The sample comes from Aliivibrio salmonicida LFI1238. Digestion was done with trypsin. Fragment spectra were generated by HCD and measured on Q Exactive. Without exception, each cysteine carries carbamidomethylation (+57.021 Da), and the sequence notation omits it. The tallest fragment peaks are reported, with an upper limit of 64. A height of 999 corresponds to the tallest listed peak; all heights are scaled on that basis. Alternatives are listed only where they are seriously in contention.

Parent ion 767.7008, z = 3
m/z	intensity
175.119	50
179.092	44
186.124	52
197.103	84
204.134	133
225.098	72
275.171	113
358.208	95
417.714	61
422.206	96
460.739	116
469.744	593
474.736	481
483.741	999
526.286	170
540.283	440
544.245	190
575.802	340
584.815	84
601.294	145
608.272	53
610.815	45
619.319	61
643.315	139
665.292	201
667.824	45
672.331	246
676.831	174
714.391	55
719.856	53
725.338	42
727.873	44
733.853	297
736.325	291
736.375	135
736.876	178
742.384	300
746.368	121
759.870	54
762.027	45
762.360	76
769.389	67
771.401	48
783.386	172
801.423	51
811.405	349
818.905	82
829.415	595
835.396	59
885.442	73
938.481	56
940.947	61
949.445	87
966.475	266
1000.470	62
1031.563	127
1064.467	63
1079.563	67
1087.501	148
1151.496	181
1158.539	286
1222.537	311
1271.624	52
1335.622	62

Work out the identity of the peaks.
- y2, 204.134
- y3, 275.171
- y4, 422.206
- y6, 608.272
- y7, 665.292
- y8, 736.325
- y9, 835.396
- y10, 949.445
- y11, 1064.467
- y12, 1151.496
- y13, 1222.537
- y14, 1335.622
- b6, 544.245
- b7, 643.315
- b8, 742.384
- b9, 829.415
- b10, 966.475
- b10++, 483.741
- b11, 1079.563
- b11++, 540.283
- b12++, 575.802
- b13++, 619.319
- b14++, 676.831
- b15++, 733.853
- b16++, 783.386
- b17++, 818.905
- y2-H2O, 186.124
- y4-CH4SO, 358.208
- y7-CH4SO, 601.294
- y8-CH4SO, 672.331
- y9-CH4SO, 771.401
- y10-CH4SO, 885.442
- y11-CH4SO, 1000.470
- y12-CH4SO, 1087.501
- y13-CH4SO, 1158.539
- y14-CH4SO, 1271.624
- b9-H2O, 811.405
- b10-H2O++, 474.736
- b14-H2O++, 667.824
- b15-NH3++, 725.338
- a8, 714.391
- a9, 801.423
- a10, 938.481
- precursor-CH4SO+++, 746.368
- precursor-NH3+++, 762.027
- internal SH-CO, 197.103
- internal SH, 225.098
- precursor-NH3+++ 13C, 762.360

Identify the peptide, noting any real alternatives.
1. GASRGDVVSHIASDNVAGGEM[Oxidation]AGK (99%)